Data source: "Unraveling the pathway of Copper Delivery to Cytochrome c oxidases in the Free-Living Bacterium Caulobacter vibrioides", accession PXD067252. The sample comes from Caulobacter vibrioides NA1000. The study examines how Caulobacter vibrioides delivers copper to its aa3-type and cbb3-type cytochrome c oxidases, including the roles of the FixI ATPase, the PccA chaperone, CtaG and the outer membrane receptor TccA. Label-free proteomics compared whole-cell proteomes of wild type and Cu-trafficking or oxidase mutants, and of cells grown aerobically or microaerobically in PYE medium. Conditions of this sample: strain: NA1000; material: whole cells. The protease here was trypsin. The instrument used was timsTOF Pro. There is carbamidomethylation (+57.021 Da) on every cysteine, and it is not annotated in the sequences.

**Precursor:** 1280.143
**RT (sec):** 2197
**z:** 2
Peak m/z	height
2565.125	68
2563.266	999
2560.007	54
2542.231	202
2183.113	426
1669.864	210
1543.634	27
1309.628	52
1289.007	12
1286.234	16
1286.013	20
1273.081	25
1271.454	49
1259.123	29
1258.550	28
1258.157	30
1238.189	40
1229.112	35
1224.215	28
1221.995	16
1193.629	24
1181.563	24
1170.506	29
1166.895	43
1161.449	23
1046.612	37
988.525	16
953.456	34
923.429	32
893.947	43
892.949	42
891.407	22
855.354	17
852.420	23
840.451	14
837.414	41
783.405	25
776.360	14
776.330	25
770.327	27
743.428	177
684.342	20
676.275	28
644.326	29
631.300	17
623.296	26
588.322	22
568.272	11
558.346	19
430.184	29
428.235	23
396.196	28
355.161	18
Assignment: NFDGLEVDGTVAQINQDGQLNRR
Match probability: 60%
Assigned peaks: y3-NH3 = 428.24, y4 = 558.35, y6 = 743.43, y7-H2O = 840.45, y16++ = 892.95, y15 = 1669.86, y20 = 2183.11